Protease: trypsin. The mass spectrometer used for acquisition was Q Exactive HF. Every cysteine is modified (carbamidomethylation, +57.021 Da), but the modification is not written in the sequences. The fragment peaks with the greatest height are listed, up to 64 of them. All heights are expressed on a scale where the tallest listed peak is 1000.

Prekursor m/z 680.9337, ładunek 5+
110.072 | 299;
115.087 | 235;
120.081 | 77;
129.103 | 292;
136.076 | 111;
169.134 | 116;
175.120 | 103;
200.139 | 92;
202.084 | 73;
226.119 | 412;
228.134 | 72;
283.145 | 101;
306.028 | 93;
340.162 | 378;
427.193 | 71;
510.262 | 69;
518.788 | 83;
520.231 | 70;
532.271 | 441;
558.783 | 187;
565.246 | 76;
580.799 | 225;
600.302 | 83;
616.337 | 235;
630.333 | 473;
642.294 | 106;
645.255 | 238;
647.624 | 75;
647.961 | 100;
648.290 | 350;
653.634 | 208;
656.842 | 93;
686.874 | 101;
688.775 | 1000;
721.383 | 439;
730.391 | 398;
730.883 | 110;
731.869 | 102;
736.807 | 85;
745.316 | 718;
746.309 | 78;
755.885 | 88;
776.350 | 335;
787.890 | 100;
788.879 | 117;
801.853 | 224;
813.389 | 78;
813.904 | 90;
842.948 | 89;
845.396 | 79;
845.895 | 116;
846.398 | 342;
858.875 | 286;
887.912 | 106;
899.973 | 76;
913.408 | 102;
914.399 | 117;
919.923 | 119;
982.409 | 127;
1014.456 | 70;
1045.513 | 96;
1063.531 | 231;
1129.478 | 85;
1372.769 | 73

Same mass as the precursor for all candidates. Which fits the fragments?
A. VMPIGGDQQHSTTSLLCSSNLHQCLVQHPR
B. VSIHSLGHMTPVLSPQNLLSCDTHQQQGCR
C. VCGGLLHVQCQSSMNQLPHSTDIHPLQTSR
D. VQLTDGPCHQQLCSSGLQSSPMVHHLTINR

The answer is B, VSIHSLGHMTPVLSPQNLLSCDTHQQQGCR.

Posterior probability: 0.99
Peak labels:
110.072 Imm-H
175.120 y1
200.139 internal-NL-CO
226.119 internal-PQ
228.134 internal-NL
340.162 internal-PQN
427.193 internal-SPQN
520.231 y4
532.271 b10^2
565.246 y9^2
580.799 b11^2
630.333 b12^2
645.255 y10^2
647.961 y16^3
648.290 y5
686.874 b13^2
688.775 y11^2
721.383 b14-H2O^2
730.391 b14^2
736.807 y12-NH3^2
745.316 y12^2
776.350 y6
801.853 y13^2
842.948 b16^2
858.875 y14^2
899.973 b17^2
913.408 y7
914.399 y15-NH3^2
1014.456 y8
1063.531 b10
1129.478 y9